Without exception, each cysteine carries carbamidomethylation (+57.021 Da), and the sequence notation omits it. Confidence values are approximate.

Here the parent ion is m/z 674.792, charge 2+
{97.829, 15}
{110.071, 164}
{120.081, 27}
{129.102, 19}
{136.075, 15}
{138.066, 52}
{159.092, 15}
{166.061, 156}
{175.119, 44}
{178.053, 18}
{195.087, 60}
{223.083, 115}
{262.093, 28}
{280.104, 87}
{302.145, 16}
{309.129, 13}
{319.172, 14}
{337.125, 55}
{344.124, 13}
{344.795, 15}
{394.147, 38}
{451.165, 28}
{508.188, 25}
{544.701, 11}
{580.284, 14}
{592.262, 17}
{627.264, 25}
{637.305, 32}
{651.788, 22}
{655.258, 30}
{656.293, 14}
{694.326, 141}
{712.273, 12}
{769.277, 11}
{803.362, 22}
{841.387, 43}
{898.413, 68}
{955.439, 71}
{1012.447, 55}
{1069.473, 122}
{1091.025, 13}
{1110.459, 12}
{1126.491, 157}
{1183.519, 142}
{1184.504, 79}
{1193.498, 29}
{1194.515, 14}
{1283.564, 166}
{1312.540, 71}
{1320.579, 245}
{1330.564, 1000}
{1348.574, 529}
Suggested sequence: (fo)-HGGGGGGFGGGGFGSR (favoured, 80%)
Measured neutral mass: 1347.569 Da
Labelled peaks:
{97.829, 15} <none>
{110.071, 164} <imm. H>
{120.081, 27} <imm. F>
{129.102, 19} <none>
{136.075, 15} <none>
{138.066, 52} <a1>
{159.092, 15} <none>
{166.061, 156} <b1>
{175.119, 44} <y1>
{178.053, 18} <none>
{195.087, 60} <a2>
{223.083, 115} <b2>
{262.093, 28} <b3-18>
{280.104, 87} <b3>
{302.145, 16} <y3-17>
{309.129, 13} <a4>
{319.172, 14} <y3>
{337.125, 55} <b4>
{344.124, 13} <none>
{344.795, 15} <none>
{394.147, 38} <b5>
{451.165, 28} <b6>
{508.188, 25} <b7>
{544.701, 11} <none>
{580.284, 14} <y6>
{592.262, 17} <y15^2+>
{627.264, 25} <a8>
{637.305, 32} <y7>
{651.788, 22} <none>
{655.258, 30} <b8>
{656.293, 14} <none>
{694.326, 141} <y8>
{712.273, 12} <b9>
{769.277, 11} <none>
{803.362, 22} <none>
{841.387, 43} <y9>
{898.413, 68} <y10>
{955.439, 71} <y11>
{1012.447, 55} <y12>
{1069.473, 122} <y13>
{1091.025, 13} <none>
{1110.459, 12} <none>
{1126.491, 157} <y14>
{1183.519, 142} <y15>
{1184.504, 79} <none>
{1193.498, 29} <none>
{1194.515, 14} <none>
{1283.564, 166} <none>
{1312.540, 71} <none>
{1320.579, 245} <none>
{1330.564, 1000} <none>
{1348.574, 529} <precursor>

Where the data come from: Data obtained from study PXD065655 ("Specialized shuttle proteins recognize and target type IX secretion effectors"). Biological source: Flavobacterium johnsoniae. The sample: strain: CJ1827 (streptomycin-resistant derivative of ATCC 17061); material: cell lysate; medium: Casitone Yeast Extract (CYE); extract: anti-GFP co-immunoprecipitation after DSSO cross-linking. Protease for the digest: trypsin. The mass spectrometer was Q Exactive Plus. Processing: isotope clusters collapsed and converted to charge 1; other peaks left as measured.